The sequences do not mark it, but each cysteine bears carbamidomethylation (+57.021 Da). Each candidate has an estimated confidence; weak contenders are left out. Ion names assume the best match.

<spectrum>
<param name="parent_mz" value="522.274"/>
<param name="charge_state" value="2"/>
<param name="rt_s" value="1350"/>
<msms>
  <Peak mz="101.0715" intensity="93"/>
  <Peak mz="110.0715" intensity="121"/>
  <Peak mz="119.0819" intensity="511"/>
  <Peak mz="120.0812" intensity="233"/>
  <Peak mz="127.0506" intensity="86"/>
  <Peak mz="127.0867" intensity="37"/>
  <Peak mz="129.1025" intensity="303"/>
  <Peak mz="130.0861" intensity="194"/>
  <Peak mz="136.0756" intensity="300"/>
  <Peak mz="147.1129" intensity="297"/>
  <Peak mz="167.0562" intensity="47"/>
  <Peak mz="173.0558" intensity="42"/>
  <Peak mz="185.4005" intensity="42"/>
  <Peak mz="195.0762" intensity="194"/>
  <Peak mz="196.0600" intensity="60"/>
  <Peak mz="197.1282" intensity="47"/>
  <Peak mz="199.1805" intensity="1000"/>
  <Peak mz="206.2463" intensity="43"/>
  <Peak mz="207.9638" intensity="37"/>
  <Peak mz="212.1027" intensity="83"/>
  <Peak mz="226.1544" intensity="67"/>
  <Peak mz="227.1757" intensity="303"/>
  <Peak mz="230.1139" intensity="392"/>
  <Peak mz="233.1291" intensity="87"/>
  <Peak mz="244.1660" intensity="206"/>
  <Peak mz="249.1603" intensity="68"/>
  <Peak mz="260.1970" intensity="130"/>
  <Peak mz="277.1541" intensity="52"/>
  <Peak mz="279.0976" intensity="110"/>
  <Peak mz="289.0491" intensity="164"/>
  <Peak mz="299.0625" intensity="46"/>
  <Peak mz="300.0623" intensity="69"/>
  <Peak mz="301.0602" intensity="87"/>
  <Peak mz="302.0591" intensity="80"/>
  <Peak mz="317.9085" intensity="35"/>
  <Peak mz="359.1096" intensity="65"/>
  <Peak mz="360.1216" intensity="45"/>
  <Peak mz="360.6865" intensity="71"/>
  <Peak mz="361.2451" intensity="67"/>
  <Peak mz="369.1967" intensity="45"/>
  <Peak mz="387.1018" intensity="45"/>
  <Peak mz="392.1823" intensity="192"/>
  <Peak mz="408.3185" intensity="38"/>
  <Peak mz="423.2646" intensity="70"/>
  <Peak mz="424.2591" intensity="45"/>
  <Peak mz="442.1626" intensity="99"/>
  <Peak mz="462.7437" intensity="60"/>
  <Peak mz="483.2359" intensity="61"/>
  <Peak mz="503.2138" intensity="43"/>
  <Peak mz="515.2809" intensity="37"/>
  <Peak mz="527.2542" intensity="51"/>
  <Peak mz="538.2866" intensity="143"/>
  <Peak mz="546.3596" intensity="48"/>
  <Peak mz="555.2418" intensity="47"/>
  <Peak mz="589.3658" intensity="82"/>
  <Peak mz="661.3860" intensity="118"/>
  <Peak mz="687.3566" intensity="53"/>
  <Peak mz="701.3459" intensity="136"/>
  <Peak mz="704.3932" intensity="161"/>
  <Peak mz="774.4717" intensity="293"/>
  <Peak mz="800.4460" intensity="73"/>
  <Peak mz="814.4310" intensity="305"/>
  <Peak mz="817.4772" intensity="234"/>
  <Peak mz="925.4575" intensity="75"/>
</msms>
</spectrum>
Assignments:
147.1129,y1
260.1970,y2
423.2646,y3
538.2866,y4
701.3459,y5
814.4310,y6
230.1139,b2
129.1025,y1-18
130.0861,y1-17
462.7437,y7-18^2+
212.1027,b2-18
392.1823,internal LYD
442.1626,internal YDY
555.2418,internal LYDY
101.0715,imm(Q)
136.0756,imm(Y)
Sequence: TQLYDYLK
Probability correct: 99%
Modifications: none
Calculated monoisotopic mass: 1042.5335 Da
Matched intensity: 34%
Cleavages seen: 6 of 7
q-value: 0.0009
Neutral mass: 1042.533 Da

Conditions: The enzyme used for digestion was trypsin. Spectrometer: Q Exactive HF.